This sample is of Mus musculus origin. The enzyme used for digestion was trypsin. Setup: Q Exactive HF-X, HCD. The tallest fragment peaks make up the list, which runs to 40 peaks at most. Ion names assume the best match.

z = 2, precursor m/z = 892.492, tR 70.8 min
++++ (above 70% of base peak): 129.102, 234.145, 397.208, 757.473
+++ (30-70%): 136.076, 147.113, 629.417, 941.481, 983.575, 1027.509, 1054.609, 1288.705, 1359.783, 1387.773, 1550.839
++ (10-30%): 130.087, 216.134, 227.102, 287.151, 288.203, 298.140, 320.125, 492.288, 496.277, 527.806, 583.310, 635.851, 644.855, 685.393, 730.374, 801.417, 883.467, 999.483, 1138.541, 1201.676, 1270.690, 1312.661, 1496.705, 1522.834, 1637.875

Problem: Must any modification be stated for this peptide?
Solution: No reportable modification.

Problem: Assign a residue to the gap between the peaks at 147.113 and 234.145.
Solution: The gap comes to 87.032. The residue that fits is serine (S), residue mass 87.032.

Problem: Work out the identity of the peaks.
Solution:
y1+ +K 147.113
y2+ +S 234.145
y3+ +Y 397.208
y4+ +V 496.277
y5+ +S 583.310
y6+ +F 730.374
y7+ +A 801.417
y9+ +PE 1027.509
b5+ 629.417
b6+ +Q 757.473
b8+ +PE 983.575
b8++ 492.288
b9+ +A 1054.609
b9++ 527.806
b10+ +F 1201.676
b11+ +S 1288.705
b11++ 644.855
b12+ +V 1387.773
b13+ +Y 1550.839
b14+ +S 1637.875
y1-H2O+ 129.102
y1-NH3+ 130.087
y2-H2O+ 216.134
y10-NH3+ 1138.541
b2-NH3+ 287.151
b11-H2O+ 1270.690
b11-H2O++ 635.851
a12+ 1359.783
a13+ 1522.834
internal-PE 227.102
internal-PEA 298.140
Imm-Y 136.076

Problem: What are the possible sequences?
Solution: FRVLIQPEAFSVYSK - 0.99